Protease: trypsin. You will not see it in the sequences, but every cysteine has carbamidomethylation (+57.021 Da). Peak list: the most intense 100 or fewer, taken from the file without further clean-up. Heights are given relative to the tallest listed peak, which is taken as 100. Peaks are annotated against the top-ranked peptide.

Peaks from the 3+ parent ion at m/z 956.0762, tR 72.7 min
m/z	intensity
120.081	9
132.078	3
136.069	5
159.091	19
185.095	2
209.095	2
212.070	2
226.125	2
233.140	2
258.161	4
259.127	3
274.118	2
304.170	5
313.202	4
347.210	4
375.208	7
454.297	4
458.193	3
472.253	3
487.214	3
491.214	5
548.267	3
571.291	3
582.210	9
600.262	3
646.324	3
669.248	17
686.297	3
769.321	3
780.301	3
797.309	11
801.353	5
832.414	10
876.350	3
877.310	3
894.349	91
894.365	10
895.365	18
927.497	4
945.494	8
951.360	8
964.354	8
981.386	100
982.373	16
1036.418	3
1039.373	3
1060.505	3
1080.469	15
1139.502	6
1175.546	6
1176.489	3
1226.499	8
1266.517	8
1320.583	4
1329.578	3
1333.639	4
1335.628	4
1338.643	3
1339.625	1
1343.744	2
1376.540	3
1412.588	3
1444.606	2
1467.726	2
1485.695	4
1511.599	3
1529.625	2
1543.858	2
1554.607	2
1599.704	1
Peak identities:
981.386  y8
894.349  y7
159.091  imm. W
895.365  y14-NH3(2+)
669.248  y5
1080.469  y9
797.309  y6
832.414  b8
582.210  y4
120.081  imm. F
1266.517  y10
945.494  b9
964.354  y8-NH3
375.208  b4
1175.546  b11
304.170  b3
1485.695  b13
927.497  b9-H2O
1320.583  b12-H2O
347.210  a4
472.253  b5
571.291  PSSWI internal
876.350  y7-H2O
1060.505  b10
1511.599  y12-NH3
646.324  b7
185.095  PS internal
Likeliest peptide: VGFAPSSWIDDYFDWVSPQSSCCR
Match probability: 99%
PTMs: only the fixed ones; Elemental formula: C128H176N32O40S2; Monoisotopic mass: 2865.2163 Da; Backbone bonds with an ion: 16 of 23